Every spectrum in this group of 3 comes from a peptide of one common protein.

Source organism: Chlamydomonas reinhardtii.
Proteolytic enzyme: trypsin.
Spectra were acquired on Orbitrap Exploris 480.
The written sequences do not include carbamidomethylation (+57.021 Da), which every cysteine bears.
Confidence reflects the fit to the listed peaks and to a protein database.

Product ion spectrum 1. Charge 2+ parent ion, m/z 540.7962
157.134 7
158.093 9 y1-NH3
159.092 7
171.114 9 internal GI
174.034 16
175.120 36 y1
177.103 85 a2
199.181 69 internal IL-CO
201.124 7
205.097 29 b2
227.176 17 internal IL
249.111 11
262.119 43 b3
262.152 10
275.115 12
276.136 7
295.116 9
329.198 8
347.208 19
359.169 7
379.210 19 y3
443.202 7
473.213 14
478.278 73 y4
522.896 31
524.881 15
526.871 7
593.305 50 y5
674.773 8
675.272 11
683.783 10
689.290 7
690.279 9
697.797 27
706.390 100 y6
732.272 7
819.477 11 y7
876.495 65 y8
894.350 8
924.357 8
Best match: GFGILDVGFR
Match confidence: 0.99

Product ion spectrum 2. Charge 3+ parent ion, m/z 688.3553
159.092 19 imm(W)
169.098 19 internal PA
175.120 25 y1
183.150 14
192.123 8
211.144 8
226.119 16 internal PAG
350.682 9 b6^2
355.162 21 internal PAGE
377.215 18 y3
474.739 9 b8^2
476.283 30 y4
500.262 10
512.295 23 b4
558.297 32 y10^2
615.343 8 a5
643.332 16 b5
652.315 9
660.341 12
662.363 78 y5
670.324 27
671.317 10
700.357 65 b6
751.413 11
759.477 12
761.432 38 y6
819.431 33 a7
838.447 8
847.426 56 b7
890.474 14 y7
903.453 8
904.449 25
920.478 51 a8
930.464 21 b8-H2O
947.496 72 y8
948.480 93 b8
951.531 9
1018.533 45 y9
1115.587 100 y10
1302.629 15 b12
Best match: RLQNMGFTPAGEVWVTTR
Match confidence: 0.99

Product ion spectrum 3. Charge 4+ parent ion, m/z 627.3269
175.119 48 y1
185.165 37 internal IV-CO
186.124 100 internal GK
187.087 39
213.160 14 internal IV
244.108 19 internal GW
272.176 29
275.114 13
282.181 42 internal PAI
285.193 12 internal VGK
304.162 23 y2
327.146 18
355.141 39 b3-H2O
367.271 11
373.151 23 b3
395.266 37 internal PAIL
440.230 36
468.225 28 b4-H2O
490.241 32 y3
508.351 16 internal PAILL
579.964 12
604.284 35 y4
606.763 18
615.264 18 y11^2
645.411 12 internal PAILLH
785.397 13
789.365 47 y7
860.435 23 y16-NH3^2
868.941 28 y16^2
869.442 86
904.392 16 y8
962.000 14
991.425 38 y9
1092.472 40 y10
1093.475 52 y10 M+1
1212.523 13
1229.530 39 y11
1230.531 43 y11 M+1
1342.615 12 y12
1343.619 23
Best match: EGWIVGKPAILLHTSDGGANWER
Match confidence: 0.99

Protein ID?
Photosystem II stability/assembly factor (CHLRE_06g273700v5, A0A2K3DNI1).

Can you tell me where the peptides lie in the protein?
EGWIVGKPAILLHTSDGGANWER (150-172), RLQNMGFTPAGEVWVTTR (286-303), GFGILDVGFR (329-338).

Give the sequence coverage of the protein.
Of the 403 residues in the protein, the peptides cover 51, or 13%.